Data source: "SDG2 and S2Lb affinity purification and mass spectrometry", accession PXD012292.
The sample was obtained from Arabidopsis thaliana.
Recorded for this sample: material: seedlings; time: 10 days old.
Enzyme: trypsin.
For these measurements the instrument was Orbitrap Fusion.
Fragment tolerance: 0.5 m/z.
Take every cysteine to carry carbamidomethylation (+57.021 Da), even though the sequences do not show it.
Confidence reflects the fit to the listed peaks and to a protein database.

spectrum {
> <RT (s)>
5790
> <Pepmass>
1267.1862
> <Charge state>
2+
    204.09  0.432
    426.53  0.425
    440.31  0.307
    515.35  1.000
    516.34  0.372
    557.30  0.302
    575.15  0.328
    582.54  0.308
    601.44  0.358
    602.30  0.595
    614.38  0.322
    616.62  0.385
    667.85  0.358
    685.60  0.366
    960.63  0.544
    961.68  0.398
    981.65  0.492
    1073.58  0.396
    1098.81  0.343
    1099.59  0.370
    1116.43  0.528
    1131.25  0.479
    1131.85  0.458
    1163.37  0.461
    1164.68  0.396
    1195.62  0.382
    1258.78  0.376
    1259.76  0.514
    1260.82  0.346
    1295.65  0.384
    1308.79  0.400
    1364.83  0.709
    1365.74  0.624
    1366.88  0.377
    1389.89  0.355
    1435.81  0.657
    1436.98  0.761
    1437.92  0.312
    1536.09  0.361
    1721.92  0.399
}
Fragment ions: 515.35 y_5; 602.30 y_6; 960.63 y_10; 1073.58 y_11; 1364.83 y_14; 1435.81 y_15; 557.30 b_6; 685.60 b_8; 1098.81 b_12; 440.31 b_5-H2O; 981.65 b_11-H2O; 1295.65 b_15-H2O; 516.34 y_5 iso1; 961.68 y_10 iso1; 1365.74 y_14 iso1
Ranking:
#1 VSALSVAGQADVAGSFLSGTLSPSLAK (very likely, 90%)
Modified residues: none; Calculated mass: 2532.3435 Da; Mass error: +5.6 ppm; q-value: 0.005; Neutral mass: 2532.358 Da; Order not shown by the fragments: V1-V6, A7-G8, Q9-V12, G14-F16, S18-L21, P23-K27